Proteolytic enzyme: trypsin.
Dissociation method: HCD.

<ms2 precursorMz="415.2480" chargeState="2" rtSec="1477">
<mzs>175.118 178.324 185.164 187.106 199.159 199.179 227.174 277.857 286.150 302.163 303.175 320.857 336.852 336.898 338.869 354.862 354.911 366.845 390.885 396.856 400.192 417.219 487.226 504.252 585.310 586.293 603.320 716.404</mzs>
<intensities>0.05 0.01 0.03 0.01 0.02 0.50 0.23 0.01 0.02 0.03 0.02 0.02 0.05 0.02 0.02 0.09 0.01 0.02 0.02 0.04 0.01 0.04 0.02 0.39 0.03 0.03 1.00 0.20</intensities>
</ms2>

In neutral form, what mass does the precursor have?
The value is 828.481 Da, the product of (m/z − 1.00728) and 2.

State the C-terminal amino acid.
Arginine (R)

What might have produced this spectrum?
#1 LLVSNQR 99%

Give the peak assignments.
603.32 -> y5 | 199.18 -> a2 | 504.25 -> y4 | 227.17 -> b2 | 716.40 -> y6 | 175.12 -> y1 | 417.22 -> y3 | 586.29 -> y5-NH3 | 585.31 -> y5-H2O | 302.16 -> y5^2 | 487.23 -> y4-NH3 | 286.15 -> y2-NH3 | 303.18 -> y2 | 400.19 -> y3-NH3 | 187.11 -> int(VS)

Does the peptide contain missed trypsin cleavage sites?
It has none.

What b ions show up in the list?
b2.

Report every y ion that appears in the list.
y1, y2, y3, y4, y5 and y6.

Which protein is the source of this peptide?
tRNA-splicing endonuclease subunit Sen34 (RHTO0S_07e07470g, A0A061AZJ8, Rhodotorula toruloides), residues 9 to 15 (other genes whose proteins hold it: 2).